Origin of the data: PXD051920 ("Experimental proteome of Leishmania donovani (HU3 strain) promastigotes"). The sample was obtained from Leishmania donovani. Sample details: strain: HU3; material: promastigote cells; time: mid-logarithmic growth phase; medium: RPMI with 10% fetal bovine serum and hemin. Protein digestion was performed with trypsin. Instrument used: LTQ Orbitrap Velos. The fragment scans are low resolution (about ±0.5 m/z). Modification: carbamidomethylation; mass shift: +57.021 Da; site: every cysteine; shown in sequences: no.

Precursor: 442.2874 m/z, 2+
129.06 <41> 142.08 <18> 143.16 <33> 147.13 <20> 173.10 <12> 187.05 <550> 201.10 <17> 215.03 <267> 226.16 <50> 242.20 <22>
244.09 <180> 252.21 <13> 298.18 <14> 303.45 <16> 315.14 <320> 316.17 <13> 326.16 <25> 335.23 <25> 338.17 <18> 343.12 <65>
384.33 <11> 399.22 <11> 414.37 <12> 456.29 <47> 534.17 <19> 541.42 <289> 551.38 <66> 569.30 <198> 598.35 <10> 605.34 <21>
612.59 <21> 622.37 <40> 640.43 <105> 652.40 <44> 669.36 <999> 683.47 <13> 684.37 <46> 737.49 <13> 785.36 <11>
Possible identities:
1. TLQLIAPK [99%]
Modifications: none
Elemental formula: C41H74N10O11
Precursor error: +7.2 ppm
Backbone bonds with an ion: 6 of 7
From protein: Gim5A protein, putative (CGC20_14885, A0A3Q8IVG4)
Measured neutral mass: 882.560 Da
Stretches of unproven order: T1-L2
Explained peaks: y(1) at 147.13 | y(2) at 244.09 | y(5) at 541.42 | y(6) at 669.36 | y(6)++ at 335.23 | b(2) at 215.03 | b(3) at 343.12 | b(4) at 456.29 | b(5) at 569.30 | b(6) at 640.43 | y(1)-H2O at 129.06 | y(2)-H2O at 226.16 | y(6)-NH3 at 652.40 | b(3)-NH3 at 326.16 | b(5)-H2O at 551.38 | b(6)-H2O at 622.37 | a(2) at 187.05 | y(3) or a(3) at 315.14